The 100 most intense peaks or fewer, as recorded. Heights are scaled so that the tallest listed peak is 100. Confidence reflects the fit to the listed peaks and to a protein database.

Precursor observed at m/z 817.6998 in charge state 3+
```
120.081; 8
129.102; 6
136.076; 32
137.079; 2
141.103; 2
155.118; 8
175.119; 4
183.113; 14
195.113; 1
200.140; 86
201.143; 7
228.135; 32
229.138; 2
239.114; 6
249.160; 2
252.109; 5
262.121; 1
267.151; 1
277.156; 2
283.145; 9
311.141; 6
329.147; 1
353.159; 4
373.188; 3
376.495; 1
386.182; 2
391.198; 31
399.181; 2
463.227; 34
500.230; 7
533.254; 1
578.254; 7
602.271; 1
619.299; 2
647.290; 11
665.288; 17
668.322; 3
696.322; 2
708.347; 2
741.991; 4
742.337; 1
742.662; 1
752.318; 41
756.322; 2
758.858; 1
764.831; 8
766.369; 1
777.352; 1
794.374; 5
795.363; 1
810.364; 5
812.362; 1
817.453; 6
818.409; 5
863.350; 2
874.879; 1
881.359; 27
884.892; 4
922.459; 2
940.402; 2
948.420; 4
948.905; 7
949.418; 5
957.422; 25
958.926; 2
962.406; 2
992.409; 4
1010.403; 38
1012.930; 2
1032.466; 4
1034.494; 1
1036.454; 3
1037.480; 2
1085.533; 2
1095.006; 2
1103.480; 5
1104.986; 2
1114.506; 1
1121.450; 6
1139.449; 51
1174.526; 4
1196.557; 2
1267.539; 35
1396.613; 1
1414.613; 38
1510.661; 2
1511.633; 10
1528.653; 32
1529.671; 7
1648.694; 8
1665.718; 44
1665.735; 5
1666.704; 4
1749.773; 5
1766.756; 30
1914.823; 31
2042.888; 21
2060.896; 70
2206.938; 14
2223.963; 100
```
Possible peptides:
1) NLYFFTHNFKEEESSDSNSR (confidence 0.99)
Elemental formula: C107H151N29O38 | Intensity explained: 83% | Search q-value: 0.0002 | Protein match: NFX1-type zinc finger-containing protein 1-like (LOC113498514, A0A7E5W1E6) | Position in protein: 1023-1042 | Taxon: Trichoplusia ni | Precursor neutral mass: 2450.078 Da | Order not shown by the fragments: N1-L2, S17-S19
Ion assignments:
immonium F 120.081
immonium Y 136.076
immonium Y+i 137.079
y1 175.119
a2 200.140
a2+i 201.143
b2 228.135
b2+i 229.138
int(TH) 239.114
int(LY-CO) 249.160
int(HN) 252.109
int(NF) 262.121
int(LY) 277.156
int(YF-CO) 283.145
int(YF) 311.141
int(THN) 353.159
b3-H2O 373.188
int(FTH) 386.182
b3 391.198
int(HNF) 399.181
y4 463.227
int(FTHN) 500.230
int(FFTH) 533.254
y5 578.254
y6 665.288
y18^3 741.991
y7 752.318
y13-NH3^2 756.322
y13^2 764.831
b12-NH3^2 777.352
y8-H2O 863.350
y15-H2O^2 874.879
y8 881.359
y16-H2O^2 948.420
y16-NH3^2 948.905
y16^2 957.422
y9 1010.403
b8 1037.480
y18-H2O^2 1103.480
y10 1139.449
y11 1267.539
y12 1414.613
y13-NH3 1511.633
y13 1528.653
y14-NH3 1648.694
y14 1665.718
y15 1766.756
y17-H2O 2042.888
y17 2060.896
y18-NH3 2206.938
y18 2223.963

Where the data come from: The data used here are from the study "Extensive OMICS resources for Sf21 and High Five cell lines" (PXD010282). Species listed for the study: Spodoptera frugiperda and Trichoplusia ni. Recorded for this sample: strain: High Five; material: cells; extract: tryptic peptides, high pH reversed-phase prefractionated; method: MaxQuant Andromeda peak list, HCD FTMS. The digest was prepared with trypsin. Note that fragments of known charge are reported as if singly charged.